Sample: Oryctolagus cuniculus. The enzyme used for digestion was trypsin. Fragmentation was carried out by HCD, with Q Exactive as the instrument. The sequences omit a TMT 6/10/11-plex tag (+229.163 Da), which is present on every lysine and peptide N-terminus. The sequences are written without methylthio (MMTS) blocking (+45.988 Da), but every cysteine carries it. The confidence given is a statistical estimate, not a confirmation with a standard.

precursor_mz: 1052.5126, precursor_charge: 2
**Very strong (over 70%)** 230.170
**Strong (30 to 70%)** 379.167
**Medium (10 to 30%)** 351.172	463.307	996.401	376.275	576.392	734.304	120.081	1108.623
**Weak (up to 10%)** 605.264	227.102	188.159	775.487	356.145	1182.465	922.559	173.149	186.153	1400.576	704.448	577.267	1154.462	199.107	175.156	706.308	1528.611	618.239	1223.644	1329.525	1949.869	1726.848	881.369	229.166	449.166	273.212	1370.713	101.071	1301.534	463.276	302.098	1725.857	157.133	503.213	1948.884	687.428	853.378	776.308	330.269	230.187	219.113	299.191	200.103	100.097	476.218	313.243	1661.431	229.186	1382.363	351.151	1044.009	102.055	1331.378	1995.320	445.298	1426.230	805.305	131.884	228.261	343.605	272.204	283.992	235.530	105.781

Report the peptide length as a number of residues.
Number of residues: 14.

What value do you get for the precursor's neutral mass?
2103.011 Da, which is the difference m/z − 1.00728 multiplied by 2.

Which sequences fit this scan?
* CPEEFN[+0.9840]GEFAQLSK | 0.99

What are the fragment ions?
  230.170 cleaved tag
  379.167 b1
  351.172 a1
  463.307 y2
  996.401 b6
  376.275 y1
  576.392 y3
  734.304 b4
  120.081 imm. F
  1108.623 y8
  605.264 b3
  227.102 PE internal
  775.487 y5
  356.145 PEE internal
  1182.465 b8
  922.559 y6
  1400.576 b10
  704.448 y4
  577.267 a3
  1154.462 a8
  199.107 PE-CO internal
  706.308 a4
  1528.611 b11
  618.239 PEEFN[+0.9840] internal
  1223.644 y9
  1329.525 b9
  1726.848 y13 M+1
  881.369 b5
  449.166 EFN[+0.9840]G internal
  1370.713 y10
  101.071 imm. Q
  1301.534 a9
  302.098 N[+0.9840]GE internal
  1725.857 y13
  503.213 PEEF internal
  687.428 y4-NH3
  853.378 a5
  219.113 FA internal
  200.103 AQ internal
  476.218 b2
  1044.009 precursor-NH3^2
  102.055 imm. E
  445.298 y2-H2O

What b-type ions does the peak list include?
b1, b2, b3, b4, b5, b6, b8, b9, b10 and b11.

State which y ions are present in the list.
y1, y2, y3, y4, y5, y6, y8, y9, y10 and y13.

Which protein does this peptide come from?
Histidine-rich glycoprotein (HRG, Q28640), residues 505 to 518.